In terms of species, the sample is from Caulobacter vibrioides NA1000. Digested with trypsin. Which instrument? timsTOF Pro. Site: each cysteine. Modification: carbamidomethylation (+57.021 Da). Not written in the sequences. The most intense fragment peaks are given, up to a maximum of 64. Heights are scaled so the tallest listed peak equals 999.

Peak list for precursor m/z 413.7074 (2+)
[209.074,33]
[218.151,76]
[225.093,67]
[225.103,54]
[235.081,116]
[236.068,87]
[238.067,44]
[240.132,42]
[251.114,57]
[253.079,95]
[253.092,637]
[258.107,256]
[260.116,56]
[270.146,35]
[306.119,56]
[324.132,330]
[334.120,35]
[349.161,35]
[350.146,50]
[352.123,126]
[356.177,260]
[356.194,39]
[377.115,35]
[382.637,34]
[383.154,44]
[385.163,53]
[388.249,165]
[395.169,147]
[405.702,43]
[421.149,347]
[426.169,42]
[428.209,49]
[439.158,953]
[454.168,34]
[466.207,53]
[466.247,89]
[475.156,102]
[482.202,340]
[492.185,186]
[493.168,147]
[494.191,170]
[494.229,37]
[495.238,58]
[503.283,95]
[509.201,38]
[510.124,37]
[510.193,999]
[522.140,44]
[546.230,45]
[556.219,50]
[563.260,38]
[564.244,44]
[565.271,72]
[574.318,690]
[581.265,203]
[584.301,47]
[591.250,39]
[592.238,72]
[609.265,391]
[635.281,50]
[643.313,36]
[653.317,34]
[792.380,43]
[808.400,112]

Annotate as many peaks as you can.
y2 +AK: 218.151
y4 +AV: 388.249
y5 +D: 503.283
y6 +A: 574.318
y7^2+ +H: 356.194
b2 +DH: 253.092
b3 +A: 324.132
b4 +D: 439.158
b5 +A: 510.193
b6 +V: 609.265
b2-18: 235.081
b3-18: 306.119
b4-18: 421.149
b5-18: 492.185
b6-18: 591.250
a5: 482.202
a6: 581.265
int(ADA): 258.107
int(HADA): 395.169

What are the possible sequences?
DHADAVAK
Chance of being right: 99%

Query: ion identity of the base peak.
m/z 510.193 corresponds to b5, i.e. the first 5 residues (DHADA), charge 1+.

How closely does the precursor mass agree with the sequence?
The calculated m/z is 413.7063, so the error is +2.6 ppm.

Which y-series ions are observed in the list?
y2, y4, y5, y6 and y7.